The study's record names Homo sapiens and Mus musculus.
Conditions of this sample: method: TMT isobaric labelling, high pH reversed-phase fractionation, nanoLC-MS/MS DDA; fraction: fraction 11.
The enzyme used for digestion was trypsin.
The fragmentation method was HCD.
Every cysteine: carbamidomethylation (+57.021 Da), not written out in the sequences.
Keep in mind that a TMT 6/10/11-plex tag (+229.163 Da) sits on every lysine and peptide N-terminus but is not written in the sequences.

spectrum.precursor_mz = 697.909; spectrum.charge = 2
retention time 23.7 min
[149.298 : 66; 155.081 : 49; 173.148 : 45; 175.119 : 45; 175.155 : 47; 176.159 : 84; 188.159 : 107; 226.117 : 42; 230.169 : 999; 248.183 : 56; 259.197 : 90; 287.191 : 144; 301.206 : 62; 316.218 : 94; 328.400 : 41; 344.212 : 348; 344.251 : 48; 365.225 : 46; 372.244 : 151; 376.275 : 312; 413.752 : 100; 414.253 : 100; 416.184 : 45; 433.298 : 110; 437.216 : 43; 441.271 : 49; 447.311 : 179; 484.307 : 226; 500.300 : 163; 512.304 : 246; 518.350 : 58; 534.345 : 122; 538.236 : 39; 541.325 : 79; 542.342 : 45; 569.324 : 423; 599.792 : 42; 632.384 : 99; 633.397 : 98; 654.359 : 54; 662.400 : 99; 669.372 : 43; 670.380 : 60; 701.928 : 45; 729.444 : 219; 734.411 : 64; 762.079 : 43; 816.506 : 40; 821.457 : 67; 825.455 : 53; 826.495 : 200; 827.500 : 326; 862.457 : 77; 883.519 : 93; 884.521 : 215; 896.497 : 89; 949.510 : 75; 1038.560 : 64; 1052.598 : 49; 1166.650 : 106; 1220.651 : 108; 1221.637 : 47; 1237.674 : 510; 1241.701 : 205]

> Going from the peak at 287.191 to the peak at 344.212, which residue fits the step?
The match is glycine (G): gap 57.021, residue mass 57.021.

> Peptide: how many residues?
It contains 12 residues.

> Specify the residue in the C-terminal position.
Residue: lysine (K).

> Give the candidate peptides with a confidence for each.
{"GGPAGPPGGAAK": 0.99}

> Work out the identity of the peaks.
{"226.12": "int GPA", "230.17": "tag ion", "259.20": "a1", "287.19": "b1", "316.22": "a2", "344.21": "b2", "365.23": "y6(2+)", "376.28": "y1", "413.75": "y7(2+)", "414.25": "y7(2+) M+1", "447.31": "y2", "484.31": "a4", "512.30": "b4", "518.35": "y3", "541.33": "a5", "569.32": "b5", "729.44": "y6", "826.50": "y7", "883.52": "y8"}

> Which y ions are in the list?
y1, y2, y3, y6, y7 and y8.

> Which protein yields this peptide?
Cell cycle control protein 50A (Tmem30a, Q8VEK0, Mus musculus), residues 13 to 24.

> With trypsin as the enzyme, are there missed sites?
No, none.